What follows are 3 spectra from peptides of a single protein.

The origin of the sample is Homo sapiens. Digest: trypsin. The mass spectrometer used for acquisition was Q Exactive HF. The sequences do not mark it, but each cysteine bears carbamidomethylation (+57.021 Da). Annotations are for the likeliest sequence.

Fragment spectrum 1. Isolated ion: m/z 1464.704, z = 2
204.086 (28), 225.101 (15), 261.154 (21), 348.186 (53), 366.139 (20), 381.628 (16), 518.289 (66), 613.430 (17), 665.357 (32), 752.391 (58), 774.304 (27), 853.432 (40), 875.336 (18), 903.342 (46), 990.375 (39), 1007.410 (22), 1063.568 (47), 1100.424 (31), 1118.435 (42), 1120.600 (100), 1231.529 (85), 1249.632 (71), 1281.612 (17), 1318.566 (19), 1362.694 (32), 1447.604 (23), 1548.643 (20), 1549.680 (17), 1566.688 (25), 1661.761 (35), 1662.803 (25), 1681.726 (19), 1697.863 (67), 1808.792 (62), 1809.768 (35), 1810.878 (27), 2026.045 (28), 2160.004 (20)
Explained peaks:
m/z 261.154: y2
m/z 348.186: y3
m/z 518.289: y5
m/z 665.357: y6
m/z 752.391: y7
m/z 774.304: b7
m/z 853.432: y8
m/z 903.342: b8
m/z 990.375: b9
m/z 1063.568: y10
m/z 1100.424: b10-H2O
m/z 1118.435: b10
m/z 1120.600: y11
m/z 1231.529: b11
m/z 1249.632: y12
m/z 1281.612: y24-NH3++
m/z 1318.566: b12
m/z 1447.604: b13-H2O
m/z 1548.643: b14-H2O
m/z 1661.761: b15-H2O
m/z 1697.863: y16
m/z 1808.792: b16
m/z 2026.045: y19
Putative peptide: FSDEGTHESQISFTIEGPLTSFGLSNK
P(correct): 0.99

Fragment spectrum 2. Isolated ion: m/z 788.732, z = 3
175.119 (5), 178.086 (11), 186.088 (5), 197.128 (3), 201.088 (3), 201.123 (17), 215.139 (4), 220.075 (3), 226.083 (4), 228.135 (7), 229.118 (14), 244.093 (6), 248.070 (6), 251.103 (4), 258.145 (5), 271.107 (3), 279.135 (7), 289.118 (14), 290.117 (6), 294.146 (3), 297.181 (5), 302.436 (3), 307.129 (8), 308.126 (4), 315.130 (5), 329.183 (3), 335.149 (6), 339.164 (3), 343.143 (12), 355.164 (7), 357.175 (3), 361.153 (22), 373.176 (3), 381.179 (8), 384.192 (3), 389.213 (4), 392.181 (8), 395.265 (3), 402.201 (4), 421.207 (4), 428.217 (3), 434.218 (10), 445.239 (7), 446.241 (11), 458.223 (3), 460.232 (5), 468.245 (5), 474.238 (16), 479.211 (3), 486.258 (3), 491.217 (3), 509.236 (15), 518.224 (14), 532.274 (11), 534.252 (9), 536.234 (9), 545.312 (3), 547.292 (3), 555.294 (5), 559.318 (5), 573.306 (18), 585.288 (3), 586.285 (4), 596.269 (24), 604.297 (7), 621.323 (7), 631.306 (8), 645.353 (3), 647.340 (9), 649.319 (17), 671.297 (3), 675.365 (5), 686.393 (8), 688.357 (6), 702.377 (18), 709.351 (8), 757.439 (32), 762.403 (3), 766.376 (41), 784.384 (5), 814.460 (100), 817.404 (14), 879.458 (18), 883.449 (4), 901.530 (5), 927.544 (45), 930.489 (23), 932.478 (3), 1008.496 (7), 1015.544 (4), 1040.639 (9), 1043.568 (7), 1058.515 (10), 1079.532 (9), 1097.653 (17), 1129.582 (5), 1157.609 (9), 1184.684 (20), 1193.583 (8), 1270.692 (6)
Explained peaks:
m/z 220.075: a2
m/z 248.070: b2
m/z 258.145: internal-GLS
m/z 294.146: y2
m/z 315.130: internal-NAE
m/z 329.183: internal-LSGA
m/z 339.164: internal-LEN-H2O
m/z 343.143: b3-H2O
m/z 357.175: internal-LEN
m/z 361.153: b3
m/z 381.179: y3
m/z 445.239: y5-CH4SO
m/z 446.241: a4
m/z 474.238: b4
m/z 509.236: y5
m/z 532.274: y6-CH4SO
m/z 545.312: a5
m/z 555.294: b5-H2O
m/z 573.306: b5
m/z 596.269: y6
m/z 645.353: y7-CH4SO
m/z 686.393: b6
m/z 702.377: y8-CH4SO
m/z 709.351: y7
m/z 766.376: y8
m/z 879.458: y9
m/z 1008.496: y10
m/z 1015.544: y11-CH4SO
m/z 1058.515: b9
m/z 1079.532: y11
m/z 1129.582: y12-CH4SO
m/z 1193.583: y12
Putative peptide: CSLLVLENELNAELGLSGASM[Oxidation]K
P(correct): 0.99
Probably mixed in: DLYSGLIGPLIVCR/2 at m/z 788.43, with y1 175.119, b2 229.118, y2 335.149, b3 392.181, y3 434.218, b4 479.211, b5 536.234, b6 649.319, y6 757.439, b7 762.403, y7 814.460, y8 927.544, y10 1097.653, y11 1184.684

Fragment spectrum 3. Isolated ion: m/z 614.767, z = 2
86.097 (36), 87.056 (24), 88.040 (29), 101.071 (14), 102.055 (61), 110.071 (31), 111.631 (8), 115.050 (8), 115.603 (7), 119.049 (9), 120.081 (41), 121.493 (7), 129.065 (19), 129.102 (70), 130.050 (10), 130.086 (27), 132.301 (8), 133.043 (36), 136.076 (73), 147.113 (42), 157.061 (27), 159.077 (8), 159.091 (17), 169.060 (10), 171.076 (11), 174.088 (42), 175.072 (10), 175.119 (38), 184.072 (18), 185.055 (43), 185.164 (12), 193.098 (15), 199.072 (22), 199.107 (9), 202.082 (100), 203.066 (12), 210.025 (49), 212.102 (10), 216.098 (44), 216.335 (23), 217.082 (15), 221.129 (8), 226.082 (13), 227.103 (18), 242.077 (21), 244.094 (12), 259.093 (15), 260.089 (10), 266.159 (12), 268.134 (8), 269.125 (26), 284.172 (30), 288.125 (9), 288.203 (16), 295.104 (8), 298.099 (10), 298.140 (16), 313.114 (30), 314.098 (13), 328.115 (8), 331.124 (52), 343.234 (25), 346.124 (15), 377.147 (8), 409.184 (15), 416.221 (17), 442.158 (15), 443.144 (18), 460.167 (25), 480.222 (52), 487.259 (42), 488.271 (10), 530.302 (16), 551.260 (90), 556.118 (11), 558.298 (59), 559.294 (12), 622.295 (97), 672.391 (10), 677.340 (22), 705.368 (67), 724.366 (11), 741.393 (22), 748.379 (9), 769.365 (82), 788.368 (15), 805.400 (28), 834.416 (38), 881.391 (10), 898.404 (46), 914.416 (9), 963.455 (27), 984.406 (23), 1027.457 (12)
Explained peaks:
m/z 87.056: a1
m/z 102.055: imm. E
m/z 120.081: imm. F
m/z 174.088: a2
m/z 175.119: y1
m/z 184.072: b2-H2O
m/z 185.055: b2-NH3
m/z 202.082: b2
m/z 313.114: b3-H2O
m/z 314.098: b3-NH3
m/z 328.115: internal-SEE-H2O
m/z 331.124: b3
m/z 346.124: internal-SEE
m/z 377.147: internal-AAM[Oxidation]S
m/z 409.184: y3
m/z 442.158: b4-H2O
m/z 443.144: b4-NH3
m/z 460.167: b4
m/z 480.222: y4
m/z 487.259: y5-CH4SO
m/z 551.260: y5
m/z 558.298: y6-CH4SO
m/z 622.295: y6
m/z 705.368: y7-CH4SO
m/z 769.365: y7
m/z 898.404: y8
m/z 963.455: y9-CH4SO
m/z 1027.457: y9
Putative peptide: NSEEFAAAM[Oxidation]SR
P(correct): 0.99

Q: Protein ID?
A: Apolipoprotein B-100 (APOB, P04114).